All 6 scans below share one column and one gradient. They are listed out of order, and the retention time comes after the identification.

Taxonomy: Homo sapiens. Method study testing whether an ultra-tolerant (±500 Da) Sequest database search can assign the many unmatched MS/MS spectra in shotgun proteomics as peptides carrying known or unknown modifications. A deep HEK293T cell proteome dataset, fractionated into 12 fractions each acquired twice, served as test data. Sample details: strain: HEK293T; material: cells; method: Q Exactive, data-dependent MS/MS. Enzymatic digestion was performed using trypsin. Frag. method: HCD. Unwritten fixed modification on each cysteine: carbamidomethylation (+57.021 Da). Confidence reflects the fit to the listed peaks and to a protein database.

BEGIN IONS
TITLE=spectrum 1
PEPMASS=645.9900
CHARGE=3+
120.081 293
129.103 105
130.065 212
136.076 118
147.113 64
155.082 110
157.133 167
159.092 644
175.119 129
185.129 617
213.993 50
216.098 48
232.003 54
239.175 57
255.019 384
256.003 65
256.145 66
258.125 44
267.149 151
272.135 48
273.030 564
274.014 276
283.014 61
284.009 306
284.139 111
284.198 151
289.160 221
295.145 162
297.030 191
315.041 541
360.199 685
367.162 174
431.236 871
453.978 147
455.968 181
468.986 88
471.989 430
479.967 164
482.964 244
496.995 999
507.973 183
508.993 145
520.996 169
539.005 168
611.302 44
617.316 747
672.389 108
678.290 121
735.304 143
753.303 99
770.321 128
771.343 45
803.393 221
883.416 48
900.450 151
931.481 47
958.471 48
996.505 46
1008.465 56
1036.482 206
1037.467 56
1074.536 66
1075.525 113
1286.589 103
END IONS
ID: LAVPGPDGGGGTGPWWAAGGR (confidence 99%)
Identified fragments: 431.236 [y5], 617.316 [y6], 360.199 [y4], 159.092 [immonium W], 185.129 [b2], 803.393 [y7], 289.160 [y3], 367.162 [internal-PGPD], 157.133 [a2], 900.450 [y8], 284.198 [b3], 175.119 [y1], 1286.589 [y14], 883.416 [y8-NH3], 216.098 [internal-GGT], 272.135 [y3-NH3]
Eluted at 183.0 min

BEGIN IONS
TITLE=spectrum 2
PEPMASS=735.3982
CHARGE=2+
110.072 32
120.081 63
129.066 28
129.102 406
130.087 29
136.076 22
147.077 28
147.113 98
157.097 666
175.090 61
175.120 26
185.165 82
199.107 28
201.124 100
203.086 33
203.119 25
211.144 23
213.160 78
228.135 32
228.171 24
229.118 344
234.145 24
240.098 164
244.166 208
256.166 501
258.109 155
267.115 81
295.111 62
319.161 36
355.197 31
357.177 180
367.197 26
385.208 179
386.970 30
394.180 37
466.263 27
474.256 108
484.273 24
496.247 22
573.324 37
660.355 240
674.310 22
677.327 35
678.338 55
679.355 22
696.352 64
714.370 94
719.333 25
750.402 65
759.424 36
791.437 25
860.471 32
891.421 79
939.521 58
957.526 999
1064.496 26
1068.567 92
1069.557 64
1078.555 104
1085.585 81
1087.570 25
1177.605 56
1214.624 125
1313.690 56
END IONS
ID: [Carbamyl]-IVEQPTVSVTEPK (confidence 99%)
Identified fragments: 957.526 [y9], 157.097 [b1], 256.166 [b2], 129.102 [a1], 229.118 [internal-VE], 660.355 [y6], 244.166 [y2], 357.177 [internal-VEQ], 385.208 [b3], 240.098 [internal-EQ-H2O], 258.109 [internal-EQ], 1214.624 [y11], 474.256 [y4], 201.124 [internal-TV], 147.113 [y1], 1085.585 [y10], 939.521 [y9-H2O], 1313.690 [y12], 573.324 [y5], 759.424 [y7], 860.471 [y8], 355.197 [y3-H2O], 130.087 [y1-NH3], 199.107 [internal-PT], 367.197 [b3-H2O], 484.273 [internal-PTVSV], 228.171 [a2]
Eluted at 131.3 min

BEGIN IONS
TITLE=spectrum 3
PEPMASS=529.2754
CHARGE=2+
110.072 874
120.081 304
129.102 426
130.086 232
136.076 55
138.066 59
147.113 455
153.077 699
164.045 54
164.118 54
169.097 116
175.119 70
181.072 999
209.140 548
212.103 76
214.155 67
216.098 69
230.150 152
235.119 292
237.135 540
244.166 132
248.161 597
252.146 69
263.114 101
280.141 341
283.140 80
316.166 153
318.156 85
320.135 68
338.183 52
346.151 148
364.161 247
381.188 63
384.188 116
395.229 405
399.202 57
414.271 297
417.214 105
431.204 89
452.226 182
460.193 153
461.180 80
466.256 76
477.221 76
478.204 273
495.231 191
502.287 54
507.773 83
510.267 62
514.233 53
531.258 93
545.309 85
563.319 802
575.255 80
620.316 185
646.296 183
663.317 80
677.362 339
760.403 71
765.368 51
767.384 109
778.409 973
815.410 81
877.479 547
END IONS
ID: [Carbamyl]-HVTNPAFTK (confidence 99%)
Identified fragments: 181.072 [b1], 778.409 [y7], 110.072 [immonium H], 563.319 [y5], 153.077 [a1], 248.161 [y2], 877.479 [y8], 147.113 [y1], 129.102 [y1-H2O], 395.229 [y3], 280.141 [b2], 677.362 [y6], 120.081 [immonium F], 478.204 [b4-NH3], 130.086 [y1-NH3], 495.231 [b4], 646.296 [b6-NH3], 316.166 [internal-PAF], 230.150 [y2-H2O], 169.097 [internal-PA], 384.188 [internal-TNPA], 417.214 [internal-PAFT], 545.309 [y5-H2O], 575.255 [b5-NH3], 283.140 [internal-NPA], 663.317 [b6], 212.103 [internal-NP], 477.221 [b4-H2O], 760.403 [y7-H2O], 252.146 [a2], 216.098 [internal-TN], 381.188 [b3]
Eluted at 59.7 min

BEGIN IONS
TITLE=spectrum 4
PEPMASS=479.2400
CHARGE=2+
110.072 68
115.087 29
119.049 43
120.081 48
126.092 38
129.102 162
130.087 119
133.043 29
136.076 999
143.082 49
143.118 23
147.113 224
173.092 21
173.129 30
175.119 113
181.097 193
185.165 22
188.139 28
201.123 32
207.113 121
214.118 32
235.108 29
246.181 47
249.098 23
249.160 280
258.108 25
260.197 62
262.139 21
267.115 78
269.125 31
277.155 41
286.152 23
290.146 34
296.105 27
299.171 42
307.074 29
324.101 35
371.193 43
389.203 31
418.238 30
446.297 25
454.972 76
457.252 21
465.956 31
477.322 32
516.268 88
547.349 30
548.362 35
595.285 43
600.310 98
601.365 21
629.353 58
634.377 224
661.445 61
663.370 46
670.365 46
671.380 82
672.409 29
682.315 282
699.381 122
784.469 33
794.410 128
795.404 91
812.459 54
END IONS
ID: YCSTSLVK (confidence 99%)
Identified fragments: 136.076 [immonium Y], 147.113 [y1], 634.377 [y6], 129.102 [y1-H2O], 794.410 [y7], 130.087 [y1-NH3], 246.181 [y2], 324.101 [b2], 389.203 [internal-STSL], 547.349 [y5], 133.043 [immonium C(cam)], 296.105 [a2], 446.297 [y4]
Eluted at 53.8 min

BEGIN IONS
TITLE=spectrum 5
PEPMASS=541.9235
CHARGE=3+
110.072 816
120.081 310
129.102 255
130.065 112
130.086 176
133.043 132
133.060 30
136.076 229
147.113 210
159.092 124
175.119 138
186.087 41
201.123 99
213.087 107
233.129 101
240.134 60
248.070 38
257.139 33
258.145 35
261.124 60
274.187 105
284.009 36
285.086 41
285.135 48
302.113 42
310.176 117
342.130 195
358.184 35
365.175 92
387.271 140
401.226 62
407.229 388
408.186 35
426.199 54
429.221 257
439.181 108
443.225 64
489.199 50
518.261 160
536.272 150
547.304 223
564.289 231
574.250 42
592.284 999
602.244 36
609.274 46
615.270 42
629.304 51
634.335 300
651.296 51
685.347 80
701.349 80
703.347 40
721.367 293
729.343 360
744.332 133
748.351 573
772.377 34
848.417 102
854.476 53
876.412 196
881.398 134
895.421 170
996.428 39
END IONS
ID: RSNAYHFPDEPYK (confidence 99%)
Identified fragments: 592.284 [b5], 110.072 [immonium H], 748.351 [y6], 407.229 [y3], 729.343 [b6], 120.081 [immonium F], 429.221 [b4], 129.102 [y1-H2O], 564.289 [a5], 136.076 [immonium Y], 147.113 [y1], 876.412 [b7], 342.130 [internal-PDE], 130.086 [y1-NH3], 895.421 [y7], 518.261 [y4-H2O], 536.272 [y4], 310.176 [y2], 439.181 [internal-PDEP], 213.087 [internal-PD], 848.417 [a7], 233.129 [internal-PY-CO], 365.175 [b6^2], 701.349 [a6], 401.226 [a4], 261.124 [internal-PY], 651.296 [y5], 489.199 [internal-FPDE], 285.135 [internal-HF], 609.274 [b10^2], 186.087 [internal-NA], 602.244 [internal-PDEPY], 358.184 [b3], 257.139 [internal-HF-CO]
Likely co-fragmented peptide: KEGQWDCSSCLVR, charge 3, m/z 542.24; its peaks: 175.119 [y1], 258.145 [b2], 274.187 [y2], 387.271 [y3], 443.225 [b4], 547.304 [y4], 629.304 [b5], 634.335 [y5], 721.367 [y6], 744.332 [b6], 881.398 [y7], 996.428 [y8]
Eluted at 90.4 min

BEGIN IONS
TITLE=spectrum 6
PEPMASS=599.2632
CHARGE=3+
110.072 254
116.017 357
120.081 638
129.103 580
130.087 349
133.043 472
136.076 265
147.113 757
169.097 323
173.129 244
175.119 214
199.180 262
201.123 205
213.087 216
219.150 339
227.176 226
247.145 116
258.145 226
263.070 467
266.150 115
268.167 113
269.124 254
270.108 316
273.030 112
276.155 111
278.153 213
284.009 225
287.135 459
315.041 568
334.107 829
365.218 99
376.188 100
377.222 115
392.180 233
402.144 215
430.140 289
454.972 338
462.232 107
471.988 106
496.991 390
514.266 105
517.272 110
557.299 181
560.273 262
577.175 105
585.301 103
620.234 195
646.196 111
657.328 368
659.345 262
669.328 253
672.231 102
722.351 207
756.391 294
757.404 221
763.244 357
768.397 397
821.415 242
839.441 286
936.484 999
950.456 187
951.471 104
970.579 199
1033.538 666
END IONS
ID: M[Oxidation]DAPDGCPPAVYEVMK (confidence 99%)
Identified fragments: 936.484 [y8], 334.107 [b3], 147.113 [y1], 1033.538 [y9], 129.103 [y1-H2O], 133.043 [immonium C(cam)], 263.070 [b2], 768.397 [y6], 657.328 [internal-PPAVYE], 763.244 [b7], 130.087 [y1-NH3], 270.108 [b3-CH4SO], 430.140 [internal-PDGC], 839.441 [y7], 136.076 [immonium Y], 560.273 [internal-PAVYE], 659.345 [internal-PAVYEV], 669.328 [y5], 392.180 [internal-VYE], 278.153 [y2], 266.150 [internal-PPA], 377.222 [y3], 268.167 [internal-PAV], 517.272 [y9^2], 376.188 [y6-NH3^2], 365.218 [internal-PPAV]
Eluted at 135.7 min